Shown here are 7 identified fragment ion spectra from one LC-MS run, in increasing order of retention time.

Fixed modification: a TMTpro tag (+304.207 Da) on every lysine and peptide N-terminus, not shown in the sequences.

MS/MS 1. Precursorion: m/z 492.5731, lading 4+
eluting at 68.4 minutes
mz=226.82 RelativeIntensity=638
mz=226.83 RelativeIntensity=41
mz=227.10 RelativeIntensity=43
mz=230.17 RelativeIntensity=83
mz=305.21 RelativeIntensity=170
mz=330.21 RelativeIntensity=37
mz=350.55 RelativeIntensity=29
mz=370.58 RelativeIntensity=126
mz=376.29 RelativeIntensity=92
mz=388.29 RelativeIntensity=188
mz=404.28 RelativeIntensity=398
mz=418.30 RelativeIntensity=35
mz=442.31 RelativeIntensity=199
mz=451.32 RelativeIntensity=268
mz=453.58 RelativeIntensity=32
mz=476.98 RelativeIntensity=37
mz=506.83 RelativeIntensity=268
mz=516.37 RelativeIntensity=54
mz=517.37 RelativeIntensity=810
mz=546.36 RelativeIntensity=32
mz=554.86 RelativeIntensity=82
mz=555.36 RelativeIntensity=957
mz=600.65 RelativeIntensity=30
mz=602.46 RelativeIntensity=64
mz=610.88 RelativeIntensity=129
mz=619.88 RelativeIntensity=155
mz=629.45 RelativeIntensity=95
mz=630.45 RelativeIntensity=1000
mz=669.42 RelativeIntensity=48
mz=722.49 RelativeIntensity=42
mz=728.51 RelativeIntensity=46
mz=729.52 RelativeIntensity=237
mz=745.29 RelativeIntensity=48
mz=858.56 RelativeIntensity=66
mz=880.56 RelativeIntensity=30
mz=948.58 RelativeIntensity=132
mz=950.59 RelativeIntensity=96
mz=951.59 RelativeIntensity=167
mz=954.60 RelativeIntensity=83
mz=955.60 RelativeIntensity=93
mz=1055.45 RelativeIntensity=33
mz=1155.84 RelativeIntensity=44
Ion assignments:
mz,ion
630.45,b3
555.36,y4++
517.37,b2
404.28,b1
451.32,y1
506.83,y3++
729.52,b4
442.31,y2++
305.21,tag ion
619.88,y5++
610.88,y5-H2O++
370.58,y4+++
376.29,a1
858.56,b5
602.46,a3
669.42,y6++
227.10,internal EP
546.36,y4-H2O++
Peptide call: VLLVEPEKK (very strong)
Calculated monoisotopic mass: 1966.2648 Da
Bond coverage: 8 of 8
Protein's organism: Bdellovibrio bacteriovorus
Neutral mass: 1966.263 Da
Stretches of unproven order: none

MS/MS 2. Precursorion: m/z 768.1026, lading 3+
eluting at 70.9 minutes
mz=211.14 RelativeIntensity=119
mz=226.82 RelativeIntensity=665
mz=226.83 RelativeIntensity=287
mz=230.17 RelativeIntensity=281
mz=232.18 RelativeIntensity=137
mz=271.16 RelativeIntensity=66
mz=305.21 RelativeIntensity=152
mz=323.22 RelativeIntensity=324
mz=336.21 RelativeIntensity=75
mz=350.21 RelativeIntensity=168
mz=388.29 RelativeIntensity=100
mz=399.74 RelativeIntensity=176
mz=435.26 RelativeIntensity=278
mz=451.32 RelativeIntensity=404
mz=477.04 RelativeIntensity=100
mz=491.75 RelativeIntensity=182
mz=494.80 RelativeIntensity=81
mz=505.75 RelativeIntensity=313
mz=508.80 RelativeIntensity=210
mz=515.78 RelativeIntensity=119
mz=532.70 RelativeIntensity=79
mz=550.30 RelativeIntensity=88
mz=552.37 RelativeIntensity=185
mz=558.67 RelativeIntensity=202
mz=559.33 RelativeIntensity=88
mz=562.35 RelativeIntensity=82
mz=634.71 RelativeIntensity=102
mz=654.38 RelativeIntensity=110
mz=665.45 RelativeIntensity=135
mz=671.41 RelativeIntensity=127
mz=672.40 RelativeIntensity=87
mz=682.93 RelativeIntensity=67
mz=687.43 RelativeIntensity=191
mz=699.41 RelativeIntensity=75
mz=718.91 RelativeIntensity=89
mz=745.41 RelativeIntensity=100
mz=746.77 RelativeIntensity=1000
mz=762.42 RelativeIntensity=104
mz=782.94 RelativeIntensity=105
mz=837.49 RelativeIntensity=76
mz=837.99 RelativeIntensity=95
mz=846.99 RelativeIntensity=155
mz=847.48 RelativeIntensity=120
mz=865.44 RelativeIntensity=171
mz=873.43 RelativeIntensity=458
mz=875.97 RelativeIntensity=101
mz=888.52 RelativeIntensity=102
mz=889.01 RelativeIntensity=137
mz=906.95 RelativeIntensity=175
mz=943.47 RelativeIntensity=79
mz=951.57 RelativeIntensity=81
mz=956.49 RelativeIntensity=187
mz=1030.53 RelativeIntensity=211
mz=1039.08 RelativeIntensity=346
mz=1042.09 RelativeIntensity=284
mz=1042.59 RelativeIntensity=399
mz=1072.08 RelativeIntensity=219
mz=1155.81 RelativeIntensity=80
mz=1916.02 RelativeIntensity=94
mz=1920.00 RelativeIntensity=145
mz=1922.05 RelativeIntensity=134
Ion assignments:
mz,ion
746.77,precursor-CH4SO+++
451.32,y1
687.43,y6++
552.37,y2
865.44,b6-CH4SO
846.99,y9++
305.21,tag ion
889.01,y10-NH3++
665.45,y3
762.42,precursor-NH3+++
888.52,y10-H2O++
875.97,b10++
837.99,y9-H2O++
Peptide call: GM[Oxidation]TGFDFKEITK (strong)
Calculated monoisotopic mass: 2301.2860 Da
Bond coverage: 5 of 11
Protein's organism: Bdellovibrio bacteriovorus
Neutral mass: 2301.286 Da
Stretches of unproven order: G1-T3, G4-D6, F7-E9

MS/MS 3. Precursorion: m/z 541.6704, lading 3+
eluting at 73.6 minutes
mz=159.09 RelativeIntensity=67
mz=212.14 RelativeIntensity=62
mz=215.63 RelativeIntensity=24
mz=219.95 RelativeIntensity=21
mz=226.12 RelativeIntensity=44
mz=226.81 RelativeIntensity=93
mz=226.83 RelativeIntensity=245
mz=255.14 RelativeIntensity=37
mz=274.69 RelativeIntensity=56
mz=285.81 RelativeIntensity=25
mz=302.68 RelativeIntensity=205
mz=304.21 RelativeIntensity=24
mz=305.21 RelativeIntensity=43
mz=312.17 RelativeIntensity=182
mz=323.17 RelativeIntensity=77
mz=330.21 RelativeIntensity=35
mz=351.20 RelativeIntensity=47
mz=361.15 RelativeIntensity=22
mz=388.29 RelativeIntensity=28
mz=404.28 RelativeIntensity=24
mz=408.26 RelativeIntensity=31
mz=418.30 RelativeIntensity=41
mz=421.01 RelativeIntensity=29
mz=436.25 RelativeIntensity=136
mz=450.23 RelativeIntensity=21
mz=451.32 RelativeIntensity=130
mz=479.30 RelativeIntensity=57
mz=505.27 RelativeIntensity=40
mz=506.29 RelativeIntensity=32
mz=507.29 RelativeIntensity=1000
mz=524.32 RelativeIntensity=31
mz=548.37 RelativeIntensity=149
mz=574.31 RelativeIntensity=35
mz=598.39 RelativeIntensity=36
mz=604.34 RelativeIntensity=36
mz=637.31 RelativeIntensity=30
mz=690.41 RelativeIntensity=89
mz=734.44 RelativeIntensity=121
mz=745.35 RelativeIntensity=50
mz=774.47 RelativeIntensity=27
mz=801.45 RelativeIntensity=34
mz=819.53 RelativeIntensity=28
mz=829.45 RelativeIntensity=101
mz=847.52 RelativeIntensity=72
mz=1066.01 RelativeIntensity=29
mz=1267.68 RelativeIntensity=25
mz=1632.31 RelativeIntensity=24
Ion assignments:
mz,ion
548.37,y2
451.32,y1
734.44,b5
847.52,b6
274.69,y2++
305.21,tag ion
418.30,b1
819.53,a6
Peptide call: LTTGGLLDPK (strong)
Calculated monoisotopic mass: 1621.9900 Da
Bond coverage: 5 of 9
Protein's organism: Bdellovibrio bacteriovorus
Neutral mass: 1621.989 Da
Stretches of unproven order: T2-G5, L7-D8

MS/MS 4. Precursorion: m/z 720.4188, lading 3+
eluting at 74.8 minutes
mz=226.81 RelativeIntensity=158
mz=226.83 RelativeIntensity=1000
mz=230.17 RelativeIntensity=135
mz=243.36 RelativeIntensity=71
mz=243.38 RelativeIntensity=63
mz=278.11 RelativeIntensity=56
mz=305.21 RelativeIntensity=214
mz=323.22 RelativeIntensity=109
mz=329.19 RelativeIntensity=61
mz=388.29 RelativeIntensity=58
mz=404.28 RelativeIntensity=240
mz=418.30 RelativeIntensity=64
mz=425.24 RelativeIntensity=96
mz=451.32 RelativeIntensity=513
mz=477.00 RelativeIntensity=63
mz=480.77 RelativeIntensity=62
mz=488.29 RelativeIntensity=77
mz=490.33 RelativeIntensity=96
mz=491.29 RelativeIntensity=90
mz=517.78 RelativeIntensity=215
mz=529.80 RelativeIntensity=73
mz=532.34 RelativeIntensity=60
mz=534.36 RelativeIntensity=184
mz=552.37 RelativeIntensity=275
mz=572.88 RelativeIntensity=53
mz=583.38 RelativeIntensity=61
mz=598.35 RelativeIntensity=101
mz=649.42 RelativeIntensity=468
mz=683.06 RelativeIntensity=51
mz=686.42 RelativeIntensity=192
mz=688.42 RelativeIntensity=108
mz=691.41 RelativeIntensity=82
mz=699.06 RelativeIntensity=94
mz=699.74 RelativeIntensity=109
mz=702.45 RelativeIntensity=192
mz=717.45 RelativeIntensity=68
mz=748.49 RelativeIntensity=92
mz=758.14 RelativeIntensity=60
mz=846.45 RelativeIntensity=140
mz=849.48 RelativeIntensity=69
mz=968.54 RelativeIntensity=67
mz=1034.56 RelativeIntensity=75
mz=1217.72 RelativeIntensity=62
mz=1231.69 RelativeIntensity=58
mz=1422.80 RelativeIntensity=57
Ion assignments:
mz,ion
451.32,y1
404.28,b1
305.21,tag ion
686.42,b4
534.36,y2-CH4SO
598.35,y2
748.49,y4-CH4SO
1034.56,b7
849.48,b5
Peptide call: VPANYNAITVTIM[Oxidation]K (strong)
Calculated monoisotopic mass: 2158.2317 Da
Bond coverage: 6 of 13
Protein's organism: Bdellovibrio bacteriovorus
Neutral mass: 2158.235 Da
Stretches of unproven order: P2-N4, N6-A7, I8-I12

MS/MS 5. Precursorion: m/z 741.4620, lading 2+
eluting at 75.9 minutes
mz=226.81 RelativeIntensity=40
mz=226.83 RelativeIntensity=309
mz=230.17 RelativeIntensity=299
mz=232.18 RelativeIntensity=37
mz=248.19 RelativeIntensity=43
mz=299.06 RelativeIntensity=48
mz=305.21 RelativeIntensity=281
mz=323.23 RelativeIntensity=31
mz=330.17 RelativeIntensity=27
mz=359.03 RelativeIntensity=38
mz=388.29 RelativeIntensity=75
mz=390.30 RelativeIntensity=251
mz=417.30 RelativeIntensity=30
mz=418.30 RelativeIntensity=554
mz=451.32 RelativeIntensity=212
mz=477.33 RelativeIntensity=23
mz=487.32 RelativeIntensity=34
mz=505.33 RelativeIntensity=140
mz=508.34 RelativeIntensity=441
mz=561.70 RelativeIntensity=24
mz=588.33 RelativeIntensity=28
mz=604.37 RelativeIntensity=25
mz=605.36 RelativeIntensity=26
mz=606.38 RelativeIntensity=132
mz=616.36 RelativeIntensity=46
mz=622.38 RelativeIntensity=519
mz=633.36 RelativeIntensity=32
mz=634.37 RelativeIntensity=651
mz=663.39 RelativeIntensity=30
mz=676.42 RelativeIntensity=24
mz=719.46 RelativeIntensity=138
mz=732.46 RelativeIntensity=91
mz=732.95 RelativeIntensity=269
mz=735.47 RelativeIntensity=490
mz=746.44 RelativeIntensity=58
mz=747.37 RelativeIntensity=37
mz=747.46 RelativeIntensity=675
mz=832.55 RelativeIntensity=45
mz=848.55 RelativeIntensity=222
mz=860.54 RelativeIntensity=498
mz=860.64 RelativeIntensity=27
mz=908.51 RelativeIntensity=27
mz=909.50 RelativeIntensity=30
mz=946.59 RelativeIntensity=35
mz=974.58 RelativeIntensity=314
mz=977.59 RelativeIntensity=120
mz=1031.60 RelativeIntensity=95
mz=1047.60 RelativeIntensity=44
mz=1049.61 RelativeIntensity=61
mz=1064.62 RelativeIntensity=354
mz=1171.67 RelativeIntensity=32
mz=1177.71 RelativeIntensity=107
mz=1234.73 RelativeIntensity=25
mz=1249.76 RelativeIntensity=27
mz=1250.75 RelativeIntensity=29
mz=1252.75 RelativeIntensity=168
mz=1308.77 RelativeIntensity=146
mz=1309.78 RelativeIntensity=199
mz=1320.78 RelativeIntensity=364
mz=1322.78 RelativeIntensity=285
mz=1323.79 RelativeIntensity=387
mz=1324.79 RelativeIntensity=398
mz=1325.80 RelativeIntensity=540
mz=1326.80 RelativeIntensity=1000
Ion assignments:
mz,ion
747.46,b4
634.37,b3
418.30,b1
622.38,y3
860.54,b5
735.47,y4
508.34,y2
1064.62,y7
974.58,b6
305.21,tag ion
732.95,precursor-NH3++
390.30,a1
848.55,y5
451.32,y1
505.33,b2
719.46,a4
606.38,a3
977.59,y6
1031.60,b7
732.46,precursor-H2O++
616.36,b3-H2O
832.55,a5
1047.60,y7-NH3
946.59,a6
487.32,b2-H2O
330.17,internal SEI
605.36,y3-NH3
477.33,a2
Peptide call: LSEILNGK (very strong)
Calculated monoisotopic mass: 1480.9110 Da
Bond coverage: 7 of 7
Protein's organism: Bdellovibrio bacteriovorus
Neutral mass: 1480.909 Da
Stretches of unproven order: none

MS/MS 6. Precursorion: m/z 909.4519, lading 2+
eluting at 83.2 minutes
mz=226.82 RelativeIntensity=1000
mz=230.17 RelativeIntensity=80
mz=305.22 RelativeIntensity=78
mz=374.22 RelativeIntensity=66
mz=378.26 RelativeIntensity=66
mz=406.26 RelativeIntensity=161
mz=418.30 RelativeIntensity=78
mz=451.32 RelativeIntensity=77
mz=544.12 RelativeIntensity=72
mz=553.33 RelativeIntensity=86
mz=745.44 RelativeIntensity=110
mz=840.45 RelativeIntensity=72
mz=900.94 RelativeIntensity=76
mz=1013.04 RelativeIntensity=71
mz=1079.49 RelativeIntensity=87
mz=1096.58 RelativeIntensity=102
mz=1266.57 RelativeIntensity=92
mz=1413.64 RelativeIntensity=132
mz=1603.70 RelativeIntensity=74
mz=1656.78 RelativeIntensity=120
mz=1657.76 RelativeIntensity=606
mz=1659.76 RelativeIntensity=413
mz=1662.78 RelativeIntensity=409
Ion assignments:
mz,ion
406.26,b1
1096.58,b7
1079.49,y9
553.33,b2
305.22,tag ion
900.94,precursor-NH3++
840.45,b4
378.26,a1
Peptide call: TFWTAGQWMTER (strong)
Calculated monoisotopic mass: 1816.8891 Da
Bond coverage: 5 of 11
Protein's organism: Bdellovibrio bacteriovorus
Neutral mass: 1816.889 Da
Stretches of unproven order: A5-Q7, W8-R12

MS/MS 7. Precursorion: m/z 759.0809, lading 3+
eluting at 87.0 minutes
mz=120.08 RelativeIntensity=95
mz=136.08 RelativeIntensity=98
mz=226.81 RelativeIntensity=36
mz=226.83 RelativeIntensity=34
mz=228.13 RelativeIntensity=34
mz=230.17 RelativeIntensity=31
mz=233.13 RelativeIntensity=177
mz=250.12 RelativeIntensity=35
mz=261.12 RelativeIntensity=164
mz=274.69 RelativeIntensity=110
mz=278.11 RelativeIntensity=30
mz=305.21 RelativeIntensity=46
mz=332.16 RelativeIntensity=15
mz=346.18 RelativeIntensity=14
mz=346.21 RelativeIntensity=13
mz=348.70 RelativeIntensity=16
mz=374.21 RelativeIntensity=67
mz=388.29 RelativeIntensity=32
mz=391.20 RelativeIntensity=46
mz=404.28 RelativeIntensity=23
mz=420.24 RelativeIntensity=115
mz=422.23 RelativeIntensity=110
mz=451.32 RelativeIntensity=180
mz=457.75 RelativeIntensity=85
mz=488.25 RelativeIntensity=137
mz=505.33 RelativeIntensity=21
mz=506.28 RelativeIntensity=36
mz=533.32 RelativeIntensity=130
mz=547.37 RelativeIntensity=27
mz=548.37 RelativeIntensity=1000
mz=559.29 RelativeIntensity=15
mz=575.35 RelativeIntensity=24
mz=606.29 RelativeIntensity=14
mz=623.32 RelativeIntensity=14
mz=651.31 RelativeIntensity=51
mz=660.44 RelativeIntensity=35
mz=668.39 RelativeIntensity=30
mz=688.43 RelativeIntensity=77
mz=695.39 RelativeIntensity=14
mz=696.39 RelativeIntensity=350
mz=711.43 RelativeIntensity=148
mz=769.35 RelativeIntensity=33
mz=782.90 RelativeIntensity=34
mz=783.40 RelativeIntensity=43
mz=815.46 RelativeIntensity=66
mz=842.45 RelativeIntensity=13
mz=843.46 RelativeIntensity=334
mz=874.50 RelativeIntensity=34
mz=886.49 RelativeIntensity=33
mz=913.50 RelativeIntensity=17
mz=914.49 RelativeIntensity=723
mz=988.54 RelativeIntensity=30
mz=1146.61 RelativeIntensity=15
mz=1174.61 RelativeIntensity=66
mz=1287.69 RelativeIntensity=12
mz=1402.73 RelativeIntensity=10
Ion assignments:
mz,ion
548.37,y2
914.49,b5
696.39,b3
843.46,b4
451.32,y1
233.13,internal PY-CO
261.12,internal PY
711.43,y3
488.25,internal PYLN
533.32,b2
420.24,b1
274.69,y2++
136.08,Imm-Y
120.08,Imm-F
374.21,internal PYL
815.46,a4
1174.61,b7
651.31,internal PYLNY
391.20,internal YLN
305.21,tag ion
250.12,internal NY-CO
228.13,internal LN
874.50,y4
886.49,a5
278.11,internal NY
988.54,y5
668.39,a3
505.33,a2
1146.61,a7
332.16,internal APY
1287.69,b8
Peptide call: DIYFAPYLNYYPK (very strong)
Calculated monoisotopic mass: 2274.2222 Da
Bond coverage: 11 of 12
Protein's organism: Bdellovibrio bacteriovorus
Neutral mass: 2274.221 Da
Stretches of unproven order: P6-Y7

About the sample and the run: Organism of origin: Bdellovibrio bacteriovorus HD100. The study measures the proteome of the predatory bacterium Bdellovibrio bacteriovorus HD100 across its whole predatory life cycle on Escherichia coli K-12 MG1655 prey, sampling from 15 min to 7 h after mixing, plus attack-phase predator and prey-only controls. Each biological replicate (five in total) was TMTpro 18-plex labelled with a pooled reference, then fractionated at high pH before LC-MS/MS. Conditions of this sample: strain: HD100 and K-12 MG1655; material: cell pellet; genotype: wild type; medium: Ca/HEPES buffer. The peptides result from digestion with trypsin. Measured on Orbitrap Fusion Lumos.